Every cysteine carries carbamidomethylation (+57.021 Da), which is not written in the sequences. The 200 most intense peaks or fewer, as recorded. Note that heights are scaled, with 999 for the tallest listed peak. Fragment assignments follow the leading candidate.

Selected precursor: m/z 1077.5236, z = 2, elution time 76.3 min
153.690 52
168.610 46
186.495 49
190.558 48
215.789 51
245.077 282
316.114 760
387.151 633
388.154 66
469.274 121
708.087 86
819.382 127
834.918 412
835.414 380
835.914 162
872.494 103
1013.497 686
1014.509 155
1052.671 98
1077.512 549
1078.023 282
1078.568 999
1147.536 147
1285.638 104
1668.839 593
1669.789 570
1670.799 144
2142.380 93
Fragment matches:
316.114  b3
387.151  b4
1668.839  y14
1077.512  prec(2+)
834.918  y14(2+)
835.414  y14(2+) iso1
1078.023  prec(2+) iso1
245.077  b2
835.914  y14(2+) iso2
1147.536  y9
872.494  y7
388.154  b4 iso1
Putative peptide: DEAAVPSTVHCDHLIQAYK [0.90]
Modifications: only the fixed ones; Order taken from the database: D1-E2, P6-H10, C11-D12, H13-K19

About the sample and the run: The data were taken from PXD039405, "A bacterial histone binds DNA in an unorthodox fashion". The sample: organism: Bdellovibrio bacteriovorus; material: cells; extract: whole cell extract; method: Q Exactive, HCD, 120 min gradient. The protease used was trypsin. Ion dissociation was performed by HCD.